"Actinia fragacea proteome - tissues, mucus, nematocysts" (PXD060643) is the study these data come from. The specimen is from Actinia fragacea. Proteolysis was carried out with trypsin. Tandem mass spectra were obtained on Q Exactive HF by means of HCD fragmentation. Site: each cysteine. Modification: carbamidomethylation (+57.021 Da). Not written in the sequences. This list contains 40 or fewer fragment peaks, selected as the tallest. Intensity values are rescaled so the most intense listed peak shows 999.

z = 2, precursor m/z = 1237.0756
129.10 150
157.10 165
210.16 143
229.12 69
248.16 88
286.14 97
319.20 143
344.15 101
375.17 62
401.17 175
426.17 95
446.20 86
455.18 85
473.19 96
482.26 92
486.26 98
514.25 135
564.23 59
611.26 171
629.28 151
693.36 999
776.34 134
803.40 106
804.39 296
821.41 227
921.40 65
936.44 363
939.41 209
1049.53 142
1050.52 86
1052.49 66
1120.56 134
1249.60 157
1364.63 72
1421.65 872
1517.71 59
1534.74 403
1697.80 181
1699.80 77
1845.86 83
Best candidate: GVEDLDFYIGDEAIDQPNYATK 0.99
Bond coverage: 18 of 21 | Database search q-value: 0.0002
Peaks accounted for:
129.10 150 a2+
157.10 165 b2+
210.16 143 ?
229.12 69 internal VE
248.16 88 y2+
286.14 97 b3+
319.20 143 y3+
344.15 101 internal VED
375.17 62 internal PNY
401.17 175 b4+
426.17 95 internal DFY
446.20 86 internal PNYA
455.18 85 ?
473.19 96 internal EDLD
482.26 92 y4+
486.26 98 a5+
514.25 135 b5+
564.23 59 ?
611.26 171 b6-H2O+
629.28 151 b6+
693.36 999 y6+
776.34 134 b7+
803.40 106 y7-H2O+
804.39 296 y7-NH3+
821.41 227 y7+
921.40 65 b8-H2O+
936.44 363 y8+
939.41 209 b8+
1049.53 142 y9+
1050.52 86 ?
1052.49 66 b9+
1120.56 134 y10+
1249.60 157 y11+
1364.63 72 y12+
1421.65 872 y13+
1517.71 59 y14-NH3+
1534.74 403 y14+
1697.80 181 y15+
1699.80 77 ?
1845.86 83 ?